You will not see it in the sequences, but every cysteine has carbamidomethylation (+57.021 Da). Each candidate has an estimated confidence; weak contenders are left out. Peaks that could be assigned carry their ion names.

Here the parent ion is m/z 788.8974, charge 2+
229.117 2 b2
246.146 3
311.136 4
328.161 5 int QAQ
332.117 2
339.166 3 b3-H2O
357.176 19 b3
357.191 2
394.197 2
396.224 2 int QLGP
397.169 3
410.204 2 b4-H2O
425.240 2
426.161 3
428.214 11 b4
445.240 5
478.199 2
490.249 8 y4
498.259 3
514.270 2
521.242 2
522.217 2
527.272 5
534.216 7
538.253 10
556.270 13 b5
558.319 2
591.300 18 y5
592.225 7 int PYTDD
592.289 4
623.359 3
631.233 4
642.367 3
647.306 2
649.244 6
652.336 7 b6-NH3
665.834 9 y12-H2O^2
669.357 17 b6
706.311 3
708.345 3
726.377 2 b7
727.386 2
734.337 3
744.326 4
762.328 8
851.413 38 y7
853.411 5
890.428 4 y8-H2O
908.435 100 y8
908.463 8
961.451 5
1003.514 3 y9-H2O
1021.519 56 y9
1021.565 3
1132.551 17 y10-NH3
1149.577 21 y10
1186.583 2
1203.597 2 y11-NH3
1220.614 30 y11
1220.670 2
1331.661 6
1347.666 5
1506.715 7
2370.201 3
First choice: DLQAQLGPYTDDLK
Assignment confidence: confident
Competing matches: nothing close
Mods: none; Formula: C69H109N17O25; Error: +1.4 ppm; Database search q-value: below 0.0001; Measured neutral mass: 1575.780 Da

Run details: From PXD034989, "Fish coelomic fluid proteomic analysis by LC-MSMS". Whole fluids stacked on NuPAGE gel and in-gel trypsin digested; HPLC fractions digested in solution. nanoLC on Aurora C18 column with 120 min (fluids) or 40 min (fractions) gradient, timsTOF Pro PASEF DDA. Enzyme: trypsin. Spectrometer: timsTOF Pro.